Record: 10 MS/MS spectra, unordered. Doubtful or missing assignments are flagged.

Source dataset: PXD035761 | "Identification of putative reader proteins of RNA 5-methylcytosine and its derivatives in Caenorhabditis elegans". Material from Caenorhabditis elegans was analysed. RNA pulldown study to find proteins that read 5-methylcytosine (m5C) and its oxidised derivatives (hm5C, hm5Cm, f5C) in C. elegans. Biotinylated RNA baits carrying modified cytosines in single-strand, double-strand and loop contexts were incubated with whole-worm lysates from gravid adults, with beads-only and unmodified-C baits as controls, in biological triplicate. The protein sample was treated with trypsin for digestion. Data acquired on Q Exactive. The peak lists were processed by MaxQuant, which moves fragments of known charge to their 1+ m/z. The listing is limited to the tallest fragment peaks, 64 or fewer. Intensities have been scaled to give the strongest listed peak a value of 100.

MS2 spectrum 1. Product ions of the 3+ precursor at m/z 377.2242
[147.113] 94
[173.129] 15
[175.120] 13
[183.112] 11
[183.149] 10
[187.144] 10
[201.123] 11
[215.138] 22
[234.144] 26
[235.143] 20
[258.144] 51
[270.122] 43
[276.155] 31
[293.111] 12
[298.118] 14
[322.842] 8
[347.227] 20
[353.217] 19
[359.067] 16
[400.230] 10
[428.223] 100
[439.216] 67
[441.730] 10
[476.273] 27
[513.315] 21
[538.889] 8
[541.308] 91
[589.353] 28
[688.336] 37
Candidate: REAALLELSK
P(correct): 99%
Chemical formula: C49H88N14O16
Bond coverage: 6 of 9
Precursor neutral mass: 1128.651 Da
Residues the ladder does not order: R1-A4
What each peak is: 147.113 = y1, 173.129 = int LS-CO, 183.112 = int LS-H2O, 201.123 = int LS, 234.144 = y2, 347.227 = y3, 400.230 = a4, 428.223 = b4, 476.273 = y4, 513.315 = a5, 541.308 = b5, 589.353 = y5

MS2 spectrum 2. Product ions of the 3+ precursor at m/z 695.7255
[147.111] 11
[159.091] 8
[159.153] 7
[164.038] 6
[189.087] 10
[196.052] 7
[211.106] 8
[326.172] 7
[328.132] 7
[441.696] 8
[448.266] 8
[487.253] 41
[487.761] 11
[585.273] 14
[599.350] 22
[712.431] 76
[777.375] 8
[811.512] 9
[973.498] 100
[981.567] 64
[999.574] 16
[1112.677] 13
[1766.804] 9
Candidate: RLVTELVTSIPVEC[Carbamidomethyl]VIEK
P(correct): 90%
Chemical formula: C92H161N23O29S
Bond coverage: 7 of 17
Precursor neutral mass: 2084.155 Da
Residues the ladder does not order: R1-E5, T8-S9, P11-V12, E13-E17
What each peak is: 147.111 = y1, 189.087 = int TS, 326.172 = int PVE, 448.266 = b8-NH3²⁺, 487.253 = y8²⁺, 599.350 = b5, 712.431 = b6, 777.375 = y6, 811.512 = b7, 973.498 = y8, 981.567 = b9-H2O, 999.574 = b9, 1112.677 = b10

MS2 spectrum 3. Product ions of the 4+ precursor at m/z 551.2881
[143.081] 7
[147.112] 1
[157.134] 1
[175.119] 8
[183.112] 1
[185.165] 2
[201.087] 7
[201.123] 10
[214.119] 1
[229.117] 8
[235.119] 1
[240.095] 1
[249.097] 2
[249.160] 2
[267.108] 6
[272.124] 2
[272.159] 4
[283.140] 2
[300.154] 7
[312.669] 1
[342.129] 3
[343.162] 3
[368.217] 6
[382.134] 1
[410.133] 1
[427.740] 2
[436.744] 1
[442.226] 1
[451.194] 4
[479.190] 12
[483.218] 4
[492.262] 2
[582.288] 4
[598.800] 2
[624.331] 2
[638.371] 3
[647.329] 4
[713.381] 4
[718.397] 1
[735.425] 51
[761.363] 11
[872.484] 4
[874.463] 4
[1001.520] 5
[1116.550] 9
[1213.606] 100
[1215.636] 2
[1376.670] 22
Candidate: AAAEVLSALYPDEHPHNVLR
P(correct): 99%
Chemical formula: C98H152N28O30
Bond coverage: 13 of 19
Precursor neutral mass: 2201.123 Da
Residues the ladder does not order: L6-A8, H16-L19
What each peak is: 143.081 = b2, 175.119 = y1, 183.112 = int LS-H2O, 201.087 = int AE, 201.123 = int LS, 214.119 = b3, 229.117 = int EV, 235.119 = int HP, 249.097 = int EH-H2O, 267.108 = int EH, 272.124 = int AAE, 272.159 = int LSA, 300.154 = int AEV, 342.129 = int PDE, 343.162 = b4, 368.217 = y6²⁺, 382.134 = int DEH, 436.744 = y7²⁺, 442.226 = b5, 479.190 = int PDEH, 492.262 = y8-H2O²⁺, 598.800 = y10-NH3²⁺, 624.331 = b7-H2O, 638.371 = y5, 713.381 = b8, 718.397 = y6-NH3, 735.425 = y6, 872.484 = y7, 1001.520 = y8, 1116.550 = y9, 1213.606 = y10, 1376.670 = y11

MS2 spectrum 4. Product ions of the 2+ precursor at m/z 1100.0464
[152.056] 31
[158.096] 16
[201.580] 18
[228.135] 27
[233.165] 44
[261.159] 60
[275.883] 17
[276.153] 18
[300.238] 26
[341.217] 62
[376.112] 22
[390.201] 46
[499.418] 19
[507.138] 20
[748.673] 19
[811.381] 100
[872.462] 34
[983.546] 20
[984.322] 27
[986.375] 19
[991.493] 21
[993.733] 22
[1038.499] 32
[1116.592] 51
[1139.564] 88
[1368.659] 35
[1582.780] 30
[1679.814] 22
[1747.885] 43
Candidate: FLELNTNDLTQVSSDFVEK
P(correct): 90%
Chemical formula: C97H151N23O35
Bond coverage: 7 of 18
Precursor neutral mass: 2198.078 Da
Residues the ladder does not order: F1-L2, L4-N5, T6-L9, Q11-V12, S13-V17, E18-K19
What each peak is: 228.135 = int LN, 233.165 = a2, 261.159 = b2, 276.153 = y2, 390.201 = b3, 811.381 = y7, 1038.499 = y9, 1139.564 = y10, 1582.780 = y14

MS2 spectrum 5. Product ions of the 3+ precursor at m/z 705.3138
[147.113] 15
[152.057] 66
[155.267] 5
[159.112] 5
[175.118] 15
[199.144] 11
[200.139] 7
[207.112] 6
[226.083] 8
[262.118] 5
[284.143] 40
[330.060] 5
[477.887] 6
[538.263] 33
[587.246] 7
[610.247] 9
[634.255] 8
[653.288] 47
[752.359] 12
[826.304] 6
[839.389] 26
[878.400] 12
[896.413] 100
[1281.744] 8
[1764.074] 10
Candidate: YAGQTC[Carbamidomethyl]YFNIGSVDSFER
P(correct): 90%
Chemical formula: C93H132N24O31S
Bond coverage: 6 of 17
Precursor neutral mass: 2112.920 Da
Residues the ladder does not order: Y1-I10, S15-E17
What each peak is: 175.118 = y1, 207.112 = a2, 262.118 = int FN, 538.263 = y4, 653.288 = y5, 752.359 = y6, 839.389 = y7, 878.400 = y8-H2O, 896.413 = y8

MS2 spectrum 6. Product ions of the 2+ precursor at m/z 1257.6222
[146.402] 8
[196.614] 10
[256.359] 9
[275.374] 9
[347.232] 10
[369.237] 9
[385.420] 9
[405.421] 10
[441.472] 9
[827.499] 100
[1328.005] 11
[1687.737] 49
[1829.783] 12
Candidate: ENTEGEYSGIEHEIVPGVVQSIK
P(correct): 60%
Precursor neutral mass: 2513.230 Da
What each peak is: 347.232 = y3, 827.499 = y8, 1687.737 = b15

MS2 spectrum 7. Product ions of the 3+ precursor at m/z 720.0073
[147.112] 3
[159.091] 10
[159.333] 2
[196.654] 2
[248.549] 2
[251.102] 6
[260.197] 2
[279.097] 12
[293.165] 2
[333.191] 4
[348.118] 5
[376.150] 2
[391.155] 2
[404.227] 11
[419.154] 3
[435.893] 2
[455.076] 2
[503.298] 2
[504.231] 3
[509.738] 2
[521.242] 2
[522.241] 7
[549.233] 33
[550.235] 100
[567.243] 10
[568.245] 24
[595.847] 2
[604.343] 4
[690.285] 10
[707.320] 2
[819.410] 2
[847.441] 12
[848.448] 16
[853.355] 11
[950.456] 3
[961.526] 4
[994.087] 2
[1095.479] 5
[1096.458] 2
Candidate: RMTGEDYIELMLDDSELK
P(correct): 90%
Chemical formula: C91H148N22O34S2
Bond coverage: 7 of 17
Precursor neutral mass: 2157.000 Da
Residues the ladder does not order: R1-D6, I8-E9, L12-E16
What each peak is: 147.112 = y1, 260.197 = y2, 690.285 = b6, 819.410 = y7, 853.355 = b7, 950.456 = y8, 1095.479 = b9

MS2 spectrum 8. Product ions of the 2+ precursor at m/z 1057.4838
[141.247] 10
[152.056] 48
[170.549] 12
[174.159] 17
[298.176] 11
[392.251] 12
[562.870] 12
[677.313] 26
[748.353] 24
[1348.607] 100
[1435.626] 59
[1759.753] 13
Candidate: ITTAEYSPDGSLMATGAEDGK
P(correct): 60%
Precursor neutral mass: 2112.953 Da
What each peak is: 298.176 = b3-H2O, 677.313 = y7, 748.353 = y8, 1348.607 = y14, 1435.626 = y15

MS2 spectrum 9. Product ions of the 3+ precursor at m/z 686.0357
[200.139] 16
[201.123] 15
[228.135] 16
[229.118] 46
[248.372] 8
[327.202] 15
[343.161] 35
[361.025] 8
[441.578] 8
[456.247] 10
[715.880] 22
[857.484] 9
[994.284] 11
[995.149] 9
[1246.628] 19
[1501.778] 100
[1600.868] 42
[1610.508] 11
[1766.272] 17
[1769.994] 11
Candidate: VENLVAAITDDLERVEAAK
P(correct): 90%
Chemical formula: C88H150N24O32
Bond coverage: 6 of 18
Precursor neutral mass: 2055.085 Da
Residues the ladder does not order: V1-E2, A7-I8, T9-K19
What each peak is: 200.139 = y2-H2O, 201.123 = a2, 228.135 = int NL, 229.118 = b2, 327.202 = int NLV, 343.161 = b3, 456.247 = b4, 715.880 = y13²⁺, 857.484 = y16²⁺, 1246.628 = y11, 1501.778 = y14, 1600.868 = y15

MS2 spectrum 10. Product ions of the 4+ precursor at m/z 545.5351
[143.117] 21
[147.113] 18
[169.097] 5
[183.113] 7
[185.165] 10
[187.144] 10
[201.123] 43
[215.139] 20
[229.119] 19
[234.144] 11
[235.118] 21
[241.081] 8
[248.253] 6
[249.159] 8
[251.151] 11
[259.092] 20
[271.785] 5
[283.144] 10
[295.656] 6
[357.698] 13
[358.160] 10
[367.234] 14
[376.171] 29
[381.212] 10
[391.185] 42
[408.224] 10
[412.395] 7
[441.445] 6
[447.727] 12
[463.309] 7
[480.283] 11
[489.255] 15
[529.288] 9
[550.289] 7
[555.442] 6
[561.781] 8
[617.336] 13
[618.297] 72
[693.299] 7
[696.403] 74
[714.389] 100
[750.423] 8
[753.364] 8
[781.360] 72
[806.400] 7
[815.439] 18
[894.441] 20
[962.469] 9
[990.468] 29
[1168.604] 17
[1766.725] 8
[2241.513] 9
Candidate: THHLEYLVEELTPHVFSK
P(correct): 99%
Chemical formula: C101H151N25O29
Bond coverage: 13 of 17
Precursor neutral mass: 2178.111 Da
Residues the ladder does not order: T1-H3, V8-E9, E10-L11
What each peak is: 147.113 = y1, 187.144 = int LT-CO, 201.123 = int VE-CO, 215.139 = int LT, 229.119 = int VE, 234.144 = y2, 235.118 = int PH, 241.081 = int EE-H2O, 251.151 = int HL, 259.092 = int EE, 357.698 = y6²⁺, 358.160 = b3-H2O, 376.171 = b3, 381.212 = y3, 391.185 = b6²⁺, 408.224 = y7²⁺, 447.727 = b7²⁺, 480.283 = y4, 489.255 = b4, 529.288 = y9²⁺, 561.781 = b9²⁺, 617.336 = y5, 618.297 = b5, 714.389 = y6, 753.364 = a6, 781.360 = b6, 815.439 = y7, 894.441 = b7, 1168.604 = y10-H2O